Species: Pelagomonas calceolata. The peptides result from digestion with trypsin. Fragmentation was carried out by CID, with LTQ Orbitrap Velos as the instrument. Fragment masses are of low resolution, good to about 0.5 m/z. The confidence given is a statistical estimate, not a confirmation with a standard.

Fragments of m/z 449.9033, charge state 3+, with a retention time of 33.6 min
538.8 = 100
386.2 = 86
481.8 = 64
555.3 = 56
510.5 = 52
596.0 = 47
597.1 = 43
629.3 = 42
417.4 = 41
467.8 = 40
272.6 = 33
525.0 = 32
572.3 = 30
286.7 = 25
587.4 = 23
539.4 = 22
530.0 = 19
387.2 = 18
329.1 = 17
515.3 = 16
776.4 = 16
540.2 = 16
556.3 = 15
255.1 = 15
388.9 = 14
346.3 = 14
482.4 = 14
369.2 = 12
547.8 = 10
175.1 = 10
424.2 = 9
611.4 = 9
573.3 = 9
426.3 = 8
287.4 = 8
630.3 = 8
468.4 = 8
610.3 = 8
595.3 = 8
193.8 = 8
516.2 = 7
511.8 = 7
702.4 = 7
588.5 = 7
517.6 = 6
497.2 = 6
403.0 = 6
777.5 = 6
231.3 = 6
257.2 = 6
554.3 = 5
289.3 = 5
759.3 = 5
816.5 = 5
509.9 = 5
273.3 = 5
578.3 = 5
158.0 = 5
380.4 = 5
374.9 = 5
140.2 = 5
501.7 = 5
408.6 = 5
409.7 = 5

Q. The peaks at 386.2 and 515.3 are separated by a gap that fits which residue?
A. Gap of 129.1 observed, consistent with residue mass 129.0 for glutamate (E).

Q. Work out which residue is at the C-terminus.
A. R, arginine.

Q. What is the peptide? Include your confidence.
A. [TMT6plex]-RGEFGGEGGPR
Certainty: 99%

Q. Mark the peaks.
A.
175.1,y1
329.1,y3
386.2,y4
515.3,y5
629.3,y7
417.4,b6(2+)
510.5,b8(2+)
538.8,b9(2+)
587.4,b10(2+)
255.1,y2-17
369.2,y4-17
497.2,y5-18
426.3,b2-17
555.3,b3-17
702.4,b4-17
530.0,b9-18(2+)
286.7,y6(2+) or b3(2+)
388.9,y8(2+) or b5(2+)
481.8,y10(2+) or b7(2+)
572.3,y6 or b3
776.4,b5 or y8
387.2,y4 isotope
516.2,y5 isotope
556.3,b3-17 isotope
630.3,y7 isotope

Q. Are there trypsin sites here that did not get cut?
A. After R1; 1 in total.

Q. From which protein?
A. CSD domain-containing protein (PECAL_1P20060, A0A8J2WU41), residues 37 to 47; the same sequence is also encoded elsewhere (other genes: 2).

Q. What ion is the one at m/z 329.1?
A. The signal at m/z 329.1 corresponds to y3, namely the last 3 residues (GPR), charge 1+.

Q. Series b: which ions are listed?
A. b6, b8, b9 and b10.